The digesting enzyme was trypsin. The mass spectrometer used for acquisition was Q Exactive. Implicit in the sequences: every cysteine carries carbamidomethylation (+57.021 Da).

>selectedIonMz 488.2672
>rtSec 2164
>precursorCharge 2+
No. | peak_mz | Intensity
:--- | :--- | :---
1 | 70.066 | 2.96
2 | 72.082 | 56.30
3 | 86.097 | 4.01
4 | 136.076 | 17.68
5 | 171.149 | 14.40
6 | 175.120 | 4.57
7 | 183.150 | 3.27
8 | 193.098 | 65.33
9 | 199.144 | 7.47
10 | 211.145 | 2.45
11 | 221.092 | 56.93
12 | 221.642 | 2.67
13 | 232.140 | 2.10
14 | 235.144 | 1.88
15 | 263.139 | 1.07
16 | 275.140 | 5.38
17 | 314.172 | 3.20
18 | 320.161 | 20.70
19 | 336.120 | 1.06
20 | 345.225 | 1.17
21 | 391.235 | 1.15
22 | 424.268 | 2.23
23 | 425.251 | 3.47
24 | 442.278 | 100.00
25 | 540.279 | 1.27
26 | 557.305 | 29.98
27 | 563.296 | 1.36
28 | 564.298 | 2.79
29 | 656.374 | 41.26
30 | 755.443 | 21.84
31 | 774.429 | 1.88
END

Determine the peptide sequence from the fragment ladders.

A neutral mass of 974.520 Da follows from the precursor at m/z 488.2672 with charge 2+.

The y ions, taken from the C-terminus, build up from water plus a proton (19.018):
y1 175.120: +156.102 = R
y2 232.140: +57.020 = G
y3 345.225: +113.085 = L/I
y4 442.278: +97.053 = P
y5 557.305: +115.027 = D
y6 656.374: +99.069 = V
y7 755.443: +99.069 = V
Mass difference, last y ion to MH+: 220.08 = tentatively G + Y, order unknown

b fragments, read from the N-terminus, starting with one proton (1.007):
b2 221.092: +220.085 = tentatively G + Y, order unknown
b3 320.161: +99.069 = V

The steps fix (220.085 Da)VVDPLGR, where a mass stands for residues that they leave open. Read L as L or I.

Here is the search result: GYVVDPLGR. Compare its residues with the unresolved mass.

The gap of 220.085 is GY, calculated 220.085.
Whole peptide: calculated 974.519 Da, measured 974.520.

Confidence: near certain, 99%
Fragment annotation:
ion	m/z
y4	442.278
a2	193.098
b2	221.092
immonium V	72.082
y6	656.374
y5	557.305
y7	755.443
b3	320.161
immonium Y	136.076
int VV-CO	171.149
int VV	199.144
y1	175.120
immonium L/I	86.097
y4-NH3	425.251
int PL-CO	183.150
int VVD	314.172
immonium P	70.066
y4^2	221.642
int PL	211.145
y4-H2O	424.268
y2	232.140
int YV-CO	235.144
y5-NH3	540.279
y3	345.225
int YV	263.139